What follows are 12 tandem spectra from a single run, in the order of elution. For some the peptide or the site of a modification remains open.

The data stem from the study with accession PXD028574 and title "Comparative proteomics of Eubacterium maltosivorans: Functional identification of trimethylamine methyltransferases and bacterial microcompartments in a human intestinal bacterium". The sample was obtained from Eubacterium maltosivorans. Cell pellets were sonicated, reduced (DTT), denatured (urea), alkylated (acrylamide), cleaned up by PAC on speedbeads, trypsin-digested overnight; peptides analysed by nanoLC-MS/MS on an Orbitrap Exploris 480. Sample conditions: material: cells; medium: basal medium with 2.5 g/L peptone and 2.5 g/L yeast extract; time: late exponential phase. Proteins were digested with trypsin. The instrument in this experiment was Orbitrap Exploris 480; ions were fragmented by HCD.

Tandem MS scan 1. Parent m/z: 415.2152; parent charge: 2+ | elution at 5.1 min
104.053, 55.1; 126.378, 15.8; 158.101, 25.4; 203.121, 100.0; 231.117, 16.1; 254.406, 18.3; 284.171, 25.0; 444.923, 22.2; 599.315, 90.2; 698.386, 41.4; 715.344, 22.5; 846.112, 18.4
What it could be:
#1 MVDVTHK: 0.95
Measured neutral mass: 828.416 Da
Peak identities: Imm-M = 104.05, a2 = 203.12, b2 = 231.12, y2 = 284.17, y5 = 599.32, y6 = 698.39

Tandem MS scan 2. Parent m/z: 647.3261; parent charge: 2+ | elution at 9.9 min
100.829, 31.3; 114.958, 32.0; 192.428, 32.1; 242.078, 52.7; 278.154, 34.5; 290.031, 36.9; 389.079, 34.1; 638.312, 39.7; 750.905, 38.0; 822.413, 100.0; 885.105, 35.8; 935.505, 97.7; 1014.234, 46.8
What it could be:
#1 GSDVLGTRTEMK: 0.90
Measured neutral mass: 1292.638 Da
Peak identities: b3-18 = 242.08, y2 = 278.15, p-18^2 = 638.31, y7 = 822.41, y8 = 935.51

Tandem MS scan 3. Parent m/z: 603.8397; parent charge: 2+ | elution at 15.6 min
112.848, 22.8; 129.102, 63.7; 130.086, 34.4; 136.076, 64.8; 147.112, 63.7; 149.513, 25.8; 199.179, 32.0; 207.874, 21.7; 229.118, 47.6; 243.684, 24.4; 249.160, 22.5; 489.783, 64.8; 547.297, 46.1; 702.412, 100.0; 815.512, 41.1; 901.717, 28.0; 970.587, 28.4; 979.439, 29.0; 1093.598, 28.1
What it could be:
#1 LDYIKENALK: 0.99
Measured neutral mass: 1205.665 Da
Peak identities: y1-18 = 129.10, y1-17 = 130.09, Imm-Y = 136.08, y1 = 147.11, b2 = 229.12, y8^2 = 489.78, y9^2 = 547.30, y6 = 702.41, y9 = 1093.60

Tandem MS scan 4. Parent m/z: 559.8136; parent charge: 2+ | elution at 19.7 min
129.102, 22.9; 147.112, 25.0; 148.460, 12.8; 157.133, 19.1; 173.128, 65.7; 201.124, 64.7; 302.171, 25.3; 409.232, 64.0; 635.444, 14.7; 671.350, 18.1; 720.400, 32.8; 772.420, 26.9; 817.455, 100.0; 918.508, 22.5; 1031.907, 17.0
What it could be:
#1 SLTPGQQFIK: 0.90
Measured neutral mass: 1117.613 Da
Peak identities: y1-18 = 129.10, y1 = 147.11, a2 = 173.13, b2 = 201.12, b3 = 302.17, y7^2 = 409.23, internal PGQQFI = 671.35, y6 = 720.40, y7 = 817.46, y8 = 918.51

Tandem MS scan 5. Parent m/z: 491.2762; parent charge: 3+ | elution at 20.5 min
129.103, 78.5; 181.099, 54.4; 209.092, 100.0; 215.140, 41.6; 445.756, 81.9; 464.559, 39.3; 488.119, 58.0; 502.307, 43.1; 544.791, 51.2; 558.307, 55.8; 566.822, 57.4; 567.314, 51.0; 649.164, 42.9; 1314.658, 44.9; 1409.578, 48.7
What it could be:
#1 EPIEIAASKAPAFK: 0.60
Measured neutral mass: 1470.807 Da
Peak identities: y1-18 = 129.10, b2-18 = 209.09, y9^2 = 445.76, y10^2 = 502.31, y11-17^2 = 558.31, y11^2 = 566.82

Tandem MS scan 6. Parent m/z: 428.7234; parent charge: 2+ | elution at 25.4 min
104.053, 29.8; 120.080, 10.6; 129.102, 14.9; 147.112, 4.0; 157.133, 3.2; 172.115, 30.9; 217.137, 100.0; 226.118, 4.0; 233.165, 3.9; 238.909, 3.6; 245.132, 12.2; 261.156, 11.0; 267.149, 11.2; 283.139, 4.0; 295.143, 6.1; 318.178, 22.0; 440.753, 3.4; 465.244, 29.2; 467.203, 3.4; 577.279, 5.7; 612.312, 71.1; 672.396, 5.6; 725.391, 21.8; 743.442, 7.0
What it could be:
#1 MIFFGNK: 0.99
Measured neutral mass: 855.432 Da
Peak identities: Imm-M = 104.05, Imm-F = 120.08, y1-18 = 129.10, y1 = 147.11, a2 = 217.14, b2 = 245.13, y2 = 261.16, internal FF-28 = 267.15, internal FF = 295.14, y3 = 318.18, y4 = 465.24, y5 = 612.31, y6 = 725.39

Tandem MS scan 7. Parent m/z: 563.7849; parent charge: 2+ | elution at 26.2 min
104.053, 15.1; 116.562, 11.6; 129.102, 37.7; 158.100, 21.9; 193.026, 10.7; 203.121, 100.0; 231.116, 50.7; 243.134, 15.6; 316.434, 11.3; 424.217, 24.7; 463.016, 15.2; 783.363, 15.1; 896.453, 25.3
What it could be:
#1 MVLEMVKNY: 0.90
Measured neutral mass: 1125.555 Da
Peak identities: Imm-M = 104.05, a2 = 203.12, b2 = 231.12, internal LE = 243.13, y3 = 424.22, y6 = 783.36, y7 = 896.45

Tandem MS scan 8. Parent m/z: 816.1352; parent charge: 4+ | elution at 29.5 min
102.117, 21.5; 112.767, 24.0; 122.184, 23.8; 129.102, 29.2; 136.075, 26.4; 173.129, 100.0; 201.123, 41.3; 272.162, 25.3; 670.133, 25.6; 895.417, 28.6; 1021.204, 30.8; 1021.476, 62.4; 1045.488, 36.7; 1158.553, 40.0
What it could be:
#1 SLAYIDHNMLQEGPENM(+15.99)DDHIYIQTVAK: 0.60
Measured neutral mass: 3260.512 Da
Peak identities: y1-18 = 129.10, Imm-Y = 136.08, a2 = 173.13, b2 = 201.12, b3 = 272.16, y15^2 = 895.42, b9 = 1045.49, b10 = 1158.55

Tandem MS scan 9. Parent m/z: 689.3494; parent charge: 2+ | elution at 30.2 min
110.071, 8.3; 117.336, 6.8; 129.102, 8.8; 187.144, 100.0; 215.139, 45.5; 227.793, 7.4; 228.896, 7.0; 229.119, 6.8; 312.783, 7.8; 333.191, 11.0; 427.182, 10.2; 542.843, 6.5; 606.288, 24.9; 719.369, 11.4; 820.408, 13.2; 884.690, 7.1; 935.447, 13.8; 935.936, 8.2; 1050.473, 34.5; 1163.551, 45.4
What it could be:
#1 TLLDDTIGTDWK: 0.99
Measured neutral mass: 1376.684 Da
Peak identities: y1-18 = 129.10, a2 = 187.14, b2 = 215.14, internal LD = 229.12, y2 = 333.19, y5 = 606.29, y6 = 719.37, y7 = 820.41, y8 = 935.45, y9 = 1050.47, y10 = 1163.55

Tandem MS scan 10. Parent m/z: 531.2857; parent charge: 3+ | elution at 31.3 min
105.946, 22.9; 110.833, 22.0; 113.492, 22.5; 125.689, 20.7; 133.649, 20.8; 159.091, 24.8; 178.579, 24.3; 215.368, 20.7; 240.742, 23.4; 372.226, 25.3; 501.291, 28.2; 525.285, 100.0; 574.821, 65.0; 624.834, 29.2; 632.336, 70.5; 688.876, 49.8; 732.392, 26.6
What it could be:
#1 QSLDFETIDRIVR: 0.90
Measured neutral mass: 1590.835 Da
Peak identities: y8^2 = 501.29, p-18^3 = 525.29, y9^2 = 574.82, y10^2 = 632.34, y11^2 = 688.88, y12^2 = 732.39

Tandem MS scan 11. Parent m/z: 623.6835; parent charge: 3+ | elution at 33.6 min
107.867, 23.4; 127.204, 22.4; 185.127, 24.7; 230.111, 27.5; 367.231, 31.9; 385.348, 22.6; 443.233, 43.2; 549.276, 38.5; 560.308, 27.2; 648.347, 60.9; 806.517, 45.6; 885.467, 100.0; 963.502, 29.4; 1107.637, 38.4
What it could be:
#1 ALSLLGVTQTPEVLDNAK: 0.60
Measured neutral mass: 1868.029 Da
Peak identities: b2 = 185.13, internal TQ = 230.11, b4-18 = 367.23, y8^2 = 443.23, y10-17^2 = 549.28, y5 = 560.31, y8 = 885.47

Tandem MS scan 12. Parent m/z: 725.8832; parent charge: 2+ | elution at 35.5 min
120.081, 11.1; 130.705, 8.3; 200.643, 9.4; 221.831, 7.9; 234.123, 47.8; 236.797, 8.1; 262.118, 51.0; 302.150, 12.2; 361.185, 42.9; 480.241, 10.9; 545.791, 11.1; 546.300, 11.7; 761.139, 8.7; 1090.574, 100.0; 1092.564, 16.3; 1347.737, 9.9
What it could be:
#1 NFVPAISLEGFEK: 0.90
Measured neutral mass: 1449.752 Da
Peak identities: Imm-F = 120.08, a2 = 234.12, b2 = 262.12, b3 = 361.19, y4 = 480.24, y10^2 = 545.79, y10 = 1090.57